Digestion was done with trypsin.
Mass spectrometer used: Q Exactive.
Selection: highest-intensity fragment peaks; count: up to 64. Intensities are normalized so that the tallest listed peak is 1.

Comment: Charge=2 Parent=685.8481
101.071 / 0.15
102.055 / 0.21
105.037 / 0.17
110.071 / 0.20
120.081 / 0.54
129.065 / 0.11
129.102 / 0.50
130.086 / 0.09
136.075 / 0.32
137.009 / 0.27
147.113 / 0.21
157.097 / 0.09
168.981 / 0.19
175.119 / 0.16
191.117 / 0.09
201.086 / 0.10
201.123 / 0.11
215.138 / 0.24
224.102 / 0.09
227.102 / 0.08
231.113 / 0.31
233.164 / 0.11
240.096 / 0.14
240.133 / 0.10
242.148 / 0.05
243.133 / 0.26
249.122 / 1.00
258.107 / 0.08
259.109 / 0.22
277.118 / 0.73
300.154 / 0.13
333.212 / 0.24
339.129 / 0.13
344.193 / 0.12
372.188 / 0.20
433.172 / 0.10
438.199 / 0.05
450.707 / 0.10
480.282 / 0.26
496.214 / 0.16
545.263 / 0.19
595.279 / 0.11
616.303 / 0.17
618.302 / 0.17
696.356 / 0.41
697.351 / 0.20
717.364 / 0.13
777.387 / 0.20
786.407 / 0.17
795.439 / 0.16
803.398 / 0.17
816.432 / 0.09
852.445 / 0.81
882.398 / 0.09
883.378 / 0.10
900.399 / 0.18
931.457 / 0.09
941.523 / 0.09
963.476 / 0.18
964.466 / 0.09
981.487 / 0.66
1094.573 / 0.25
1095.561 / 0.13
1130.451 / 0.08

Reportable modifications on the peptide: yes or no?
Yes, record deamidation on Q8.

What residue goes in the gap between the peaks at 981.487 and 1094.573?
That is a gap of 113.086, so it matches leucine or isoleucine (L/I) (residue mass 113.084).

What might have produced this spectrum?
EFIEGVSQ(deam)FSVK
How sure: 0.98

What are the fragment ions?
a1 (102.055); imm F (120.081); y1-H2O (129.102); y1-NH3 (130.086); y1 (147.113); int. GV (157.097); int. IE-CO (215.138); int. IE (243.133); a2 (249.122); b2-H2O (259.109); b2 (277.118); int. IEG (300.154); y3 (333.212); b3-H2O (372.188); y4 (480.282); y6 (696.356); y8 (852.445); y9-H2O (963.476); y9-NH3 (964.466); y9 (981.487); y10 (1094.573)

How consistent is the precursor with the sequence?
theoretical_mz=685.8456; error=+3.7 ppm.

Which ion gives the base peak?
The ion at m/z 249.122 is a2, corresponding to the first 2 residues (EF), charge 1+, minus CO.

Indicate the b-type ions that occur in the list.
b2.

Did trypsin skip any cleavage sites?
It has none.